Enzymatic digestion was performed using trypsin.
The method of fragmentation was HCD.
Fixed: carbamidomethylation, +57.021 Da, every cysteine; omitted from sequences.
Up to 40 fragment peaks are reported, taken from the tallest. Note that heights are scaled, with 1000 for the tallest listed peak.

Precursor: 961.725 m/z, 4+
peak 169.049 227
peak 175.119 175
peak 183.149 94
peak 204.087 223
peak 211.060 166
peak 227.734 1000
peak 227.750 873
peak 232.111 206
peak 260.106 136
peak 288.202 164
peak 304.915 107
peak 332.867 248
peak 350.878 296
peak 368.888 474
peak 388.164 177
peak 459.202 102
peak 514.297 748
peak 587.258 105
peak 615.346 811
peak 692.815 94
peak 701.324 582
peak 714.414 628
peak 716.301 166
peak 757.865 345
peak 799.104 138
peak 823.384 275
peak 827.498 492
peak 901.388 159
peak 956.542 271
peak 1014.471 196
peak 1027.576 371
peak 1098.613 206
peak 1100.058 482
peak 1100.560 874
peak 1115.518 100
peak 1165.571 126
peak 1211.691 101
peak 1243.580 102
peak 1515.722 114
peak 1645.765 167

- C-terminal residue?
  That is arginine (R).

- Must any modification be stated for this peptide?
  No, none.

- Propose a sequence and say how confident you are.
  CVQAQEGQLTTQGLMPLGSQESSDSLAAEIVTPEIR
Confidence: 0.99
Lower-ranked matches: -

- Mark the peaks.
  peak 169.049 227 ?
peak 175.119 175 y1
peak 183.149 94 ?
peak 204.087 223 ?
peak 211.060 166 ?
peak 227.734 1000 ?
peak 227.750 873 ?
peak 232.111 206 a2
peak 260.106 136 b2
peak 288.202 164 y2
peak 304.915 107 ?
peak 332.867 248 ?
peak 350.878 296 ?
peak 368.888 474 ?
peak 388.164 177 b3
peak 459.202 102 b4
peak 514.297 748 y4
peak 587.258 105 b5
peak 615.346 811 y5
peak 692.815 94 ?
peak 701.324 582 ?
peak 714.414 628 y6
peak 716.301 166 b6
peak 757.865 345 ?
peak 799.104 138 ?
peak 823.384 275 ?
peak 827.498 492 y7
peak 901.388 159 b8
peak 956.542 271 y8
peak 1014.471 196 b9
peak 1027.576 371 y9
peak 1098.613 206 y10
peak 1100.058 482 y21 2+
peak 1100.560 874 y21 2+ M+1
peak 1115.518 100 b10
peak 1165.571 126 y22 2+
peak 1211.691 101 y11
peak 1243.580 102 ?
peak 1515.722 114 ?
peak 1645.765 167 b15

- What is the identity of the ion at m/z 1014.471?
  m/z 1014.471: b9, the first 9 residues (CVQAQEGQL), charge 1+.

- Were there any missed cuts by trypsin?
  None were missed.

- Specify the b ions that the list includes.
  b2, b3, b4, b5, b6, b8, b9, b10 and b15.

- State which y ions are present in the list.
  y1, y2, y4, y5, y6, y7, y8, y9, y10, y11, y21 and y22.